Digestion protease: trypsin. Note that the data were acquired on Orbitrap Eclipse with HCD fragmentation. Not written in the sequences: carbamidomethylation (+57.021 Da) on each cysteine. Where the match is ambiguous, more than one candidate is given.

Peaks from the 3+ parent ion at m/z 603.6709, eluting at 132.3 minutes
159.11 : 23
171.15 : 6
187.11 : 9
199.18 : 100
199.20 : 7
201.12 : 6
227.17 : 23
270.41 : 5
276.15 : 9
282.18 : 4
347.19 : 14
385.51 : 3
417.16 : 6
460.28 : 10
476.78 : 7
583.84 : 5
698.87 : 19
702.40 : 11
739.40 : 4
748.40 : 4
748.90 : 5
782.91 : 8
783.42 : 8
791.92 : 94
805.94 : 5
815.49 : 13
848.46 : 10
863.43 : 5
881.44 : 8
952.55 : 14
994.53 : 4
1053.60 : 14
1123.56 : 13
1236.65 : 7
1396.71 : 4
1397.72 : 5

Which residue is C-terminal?
Lysine, symbol K.

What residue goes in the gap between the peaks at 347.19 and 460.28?
The gap is 113.09, which matches leucine or isoleucine (L/I), residue mass 113.08.

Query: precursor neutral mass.
The expression (m/z − 1.00728) × 3 evaluates to 1807.991 Da.

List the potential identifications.
LISVDDLTHLLEIAEK
Estimated confidence: firm

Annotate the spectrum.
159.11 (int SV-CO) | 187.11 (int SV) | 199.18 (a2) | 201.12 (int IS) | 227.17 (b2) | 276.15 (y2) | 347.19 (y3) | 417.16 (int SVDD) | 460.28 (y4) | 476.78 (y8(2+)) | 583.84 (y10(2+)) | 698.87 (y12(2+)) | 702.40 (y6) | 739.40 (y13-H2O(2+)) | 748.40 (y13(2+)) | 748.90 (y13(2+) 13C) | 782.91 (y14-H2O(2+)) | 783.42 (y14-H2O(2+) 13C) | 791.92 (y14(2+)) | 815.49 (y7) | 848.46 (y15(2+)) | 952.55 (y8) | 994.53 (b9) | 1053.60 (y9) | 1396.71 (y12) | 1397.72 (y12 13C)

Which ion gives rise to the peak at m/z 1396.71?
m/z 1396.71 = y12; the last 12 residues (DDLTHLLEIAEK), charge 1+.